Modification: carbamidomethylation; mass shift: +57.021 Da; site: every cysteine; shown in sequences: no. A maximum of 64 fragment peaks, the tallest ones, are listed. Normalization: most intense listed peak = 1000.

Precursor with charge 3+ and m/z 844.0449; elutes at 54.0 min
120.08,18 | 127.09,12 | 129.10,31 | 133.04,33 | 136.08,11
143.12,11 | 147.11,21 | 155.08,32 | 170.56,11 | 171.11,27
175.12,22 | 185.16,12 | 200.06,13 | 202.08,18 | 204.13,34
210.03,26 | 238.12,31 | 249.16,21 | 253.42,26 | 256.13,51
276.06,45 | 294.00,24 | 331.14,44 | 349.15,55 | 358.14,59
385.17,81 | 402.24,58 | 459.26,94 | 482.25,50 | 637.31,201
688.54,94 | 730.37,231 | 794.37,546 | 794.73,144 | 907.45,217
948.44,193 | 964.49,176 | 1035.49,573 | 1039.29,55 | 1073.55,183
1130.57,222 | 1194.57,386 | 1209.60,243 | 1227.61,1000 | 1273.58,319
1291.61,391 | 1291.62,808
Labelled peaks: 147.11 y1; 204.13 y2; 402.24 y4; 459.26 y5; 794.37 y8; 907.45 y9; 1194.57 y12; 1291.62 y13; 171.11 b2; 331.14 b3; 129.10 y1-18; 1073.55 y11-64; 1130.57 y12-64; 637.31 y13-18(2+); 143.12 a2; 238.12 TPG-18 internal; 256.13 TPG internal; 349.15 SNF internal; 385.17 DATP internal; 120.08 immonium F; 133.04 immonium C(cam)
Rank 1: GLCSNFLCDATPGTEISM(+15.99)TGPTGK, probability 0.90
Modifications: oxidation on M18; Calculated monoisotopic mass: 2529.1186 Da; Matched intensity: 45%; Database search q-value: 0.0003; Precursor neutral mass: 2529.113 Da

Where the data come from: Sample species: Chlamydomonas reinhardtii. The sample: material: cells, membrane-enriched pellet; treatment: UV-B; time: 16 h; medium: High Salt Medium. Digestion was done with trypsin. Spectrometer: Q Exactive HF.